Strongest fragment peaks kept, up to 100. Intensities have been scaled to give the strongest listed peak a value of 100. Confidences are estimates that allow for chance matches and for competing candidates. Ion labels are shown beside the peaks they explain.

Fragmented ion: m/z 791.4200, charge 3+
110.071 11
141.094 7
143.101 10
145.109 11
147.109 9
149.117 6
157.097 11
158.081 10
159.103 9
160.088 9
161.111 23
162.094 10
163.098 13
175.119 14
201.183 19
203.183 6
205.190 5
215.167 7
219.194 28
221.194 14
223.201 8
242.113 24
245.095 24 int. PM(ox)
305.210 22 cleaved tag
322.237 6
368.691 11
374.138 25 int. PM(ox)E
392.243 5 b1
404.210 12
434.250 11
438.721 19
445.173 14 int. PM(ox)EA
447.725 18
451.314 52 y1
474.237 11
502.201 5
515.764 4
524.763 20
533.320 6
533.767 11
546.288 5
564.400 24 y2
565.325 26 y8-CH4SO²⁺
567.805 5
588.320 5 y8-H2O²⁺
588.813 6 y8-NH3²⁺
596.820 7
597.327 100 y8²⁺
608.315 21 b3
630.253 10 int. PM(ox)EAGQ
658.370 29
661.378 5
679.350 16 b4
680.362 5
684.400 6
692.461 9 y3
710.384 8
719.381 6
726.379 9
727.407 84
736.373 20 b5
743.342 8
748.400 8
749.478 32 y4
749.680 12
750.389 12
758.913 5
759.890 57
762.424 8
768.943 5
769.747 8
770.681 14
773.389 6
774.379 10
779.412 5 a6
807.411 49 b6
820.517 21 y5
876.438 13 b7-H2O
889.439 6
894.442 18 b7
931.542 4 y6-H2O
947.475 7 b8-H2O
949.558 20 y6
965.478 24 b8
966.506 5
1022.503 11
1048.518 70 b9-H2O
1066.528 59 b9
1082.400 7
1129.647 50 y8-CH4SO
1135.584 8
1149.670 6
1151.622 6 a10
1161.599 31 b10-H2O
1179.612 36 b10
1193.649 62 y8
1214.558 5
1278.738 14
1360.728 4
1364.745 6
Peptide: (itraq8)-STDAGASATIPM(ox)EAGQIK(itraq8) (prob. 0.85) / (itraq8)-STDAGASATIP(ox)MEAGQIK(itraq8) (prob. 0.10)
These differ only in where the modification sits.
Formula: C86[13C]14H170N26[15N]2O35S
Error: -5.6 ppm
Matched intensity: 53%
Bond coverage: 15 of 17
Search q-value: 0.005
From protein: Uncharacterized protein (PTTT1_LOCUS5738, A0A8J9SEU8)

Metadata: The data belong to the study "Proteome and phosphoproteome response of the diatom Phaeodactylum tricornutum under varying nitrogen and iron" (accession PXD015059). The sample under study is from Phaeodactylum tricornutum. Recorded for this sample: material: cells. Digestion: trypsin. The spectra were recorded on LTQ Orbitrap Velos.